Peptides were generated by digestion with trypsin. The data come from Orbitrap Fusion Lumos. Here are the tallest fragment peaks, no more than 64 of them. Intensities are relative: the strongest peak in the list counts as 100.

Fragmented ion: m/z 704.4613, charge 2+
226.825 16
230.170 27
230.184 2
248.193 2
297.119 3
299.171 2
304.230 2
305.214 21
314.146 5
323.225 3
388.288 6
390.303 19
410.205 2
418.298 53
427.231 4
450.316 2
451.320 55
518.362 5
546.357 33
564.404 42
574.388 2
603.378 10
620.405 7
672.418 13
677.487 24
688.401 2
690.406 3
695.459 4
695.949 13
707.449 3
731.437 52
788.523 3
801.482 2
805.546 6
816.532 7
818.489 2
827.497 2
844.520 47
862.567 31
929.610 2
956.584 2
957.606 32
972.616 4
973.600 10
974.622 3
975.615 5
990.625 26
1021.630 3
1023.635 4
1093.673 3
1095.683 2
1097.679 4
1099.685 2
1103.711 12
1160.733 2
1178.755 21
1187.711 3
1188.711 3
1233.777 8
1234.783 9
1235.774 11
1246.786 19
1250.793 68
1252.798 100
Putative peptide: (tmtpro)-LQGQILK(tmtpro)
Confidence: 99%
Modifications: a TMTpro tag on the N-terminus and a TMTpro tag on K7; Formula: C52[13C]14H116N12[15N]4O16; Theoretical neutral mass: 1406.9106 Da; Precursor mass error: -1.8 ppm; Share of listed intensity explained: 56%; Bond coverage: 6 of 6; Observed mass: 1406.908 Da; Order taken from the database: none
Fragment matches: y1 at 451.320, y2 at 564.404, y3 at 677.487, y4 at 805.546, y5 at 862.567, y6 at 990.625, b1 at 418.298, b2 at 546.357, b3 at 603.378, b4 at 731.437, b5 at 844.520, b6 at 957.606, y4-NH3 at 788.523, y6-NH3 at 973.600, b5-NH3 at 827.497, a1 at 390.303, a2 at 518.362, a6 at 929.610, precursor-H2O^2+ at 695.459, precursor-NH3^2+ at 695.949, GQI internal at 299.171, QGQ internal at 314.146, QGQI internal at 427.231, intact tag at 305.214